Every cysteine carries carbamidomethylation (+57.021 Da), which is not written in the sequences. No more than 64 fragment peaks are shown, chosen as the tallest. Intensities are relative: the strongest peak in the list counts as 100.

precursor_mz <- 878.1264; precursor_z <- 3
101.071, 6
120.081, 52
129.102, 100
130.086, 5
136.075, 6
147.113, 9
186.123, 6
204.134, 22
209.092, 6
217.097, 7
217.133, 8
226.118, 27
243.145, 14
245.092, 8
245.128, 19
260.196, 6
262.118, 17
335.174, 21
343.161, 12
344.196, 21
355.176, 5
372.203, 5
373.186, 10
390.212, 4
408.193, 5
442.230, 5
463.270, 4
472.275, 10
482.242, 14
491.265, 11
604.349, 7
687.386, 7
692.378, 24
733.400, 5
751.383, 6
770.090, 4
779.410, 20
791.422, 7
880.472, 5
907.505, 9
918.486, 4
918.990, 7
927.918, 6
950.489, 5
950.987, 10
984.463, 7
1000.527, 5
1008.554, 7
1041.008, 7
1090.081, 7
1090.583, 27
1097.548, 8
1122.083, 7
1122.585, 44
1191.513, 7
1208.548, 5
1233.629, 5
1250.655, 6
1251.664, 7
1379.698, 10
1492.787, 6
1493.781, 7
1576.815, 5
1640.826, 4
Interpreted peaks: 101.071 imm(Q), 120.081 imm(F), 129.102 y1-H2O, 130.086 y1-NH3, 147.113 y1, 186.123 y2-H2O, 204.134 y2, 217.133 PF-CO internal, 243.145 NK internal, 245.092 b2-NH3, 245.128 PF internal, 262.118 b2, 335.174 y3, 344.196 PFV internal, 372.203 b3-H2O, 373.186 b3-NH3, 390.212 b3, 408.193 FLM[Oxidation] internal, 482.242 y4, 491.265 PFVF internal, 604.349 PFVFL internal, 692.378 y6, 733.400 b6, 751.383 PFVFLM[Oxidation] internal, 779.410 y7, 880.472 b7, 907.505 y8, 918.486 b15-H2O^2, 918.990 b15-H2O^2 isotope, 950.489 y16^2, 950.987 y16^2 isotope, 1008.554 y9, 1090.081 y19-CH4SO^2, 1122.083 y19^2, 1233.629 y11-NH3, 1250.655 y11, 1251.664 y11 isotope, 1379.698 y12, 1492.787 y13, 1493.781 y13 isotope
Candidates:
* FNKPFVFLM[Oxidation]IEQNTKSPLFMGK (high)
PTMs: oxidation on M9
Elemental formula: C124H190N28O31S2
Theoretical neutral mass: 2631.3593 Da
Share of listed intensity explained: 69%
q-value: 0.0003
Observed mass: 2631.357 Da

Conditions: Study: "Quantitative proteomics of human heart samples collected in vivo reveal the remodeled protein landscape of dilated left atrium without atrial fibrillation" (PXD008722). Species: Homo sapiens. Sample conditions: material: right atrium biopsy; clinical group: mitral valve regurgitation; fraction: 8. The proteins were cleaved with trypsin. The instrument was Q Exactive, and the fragmentation method was HCD.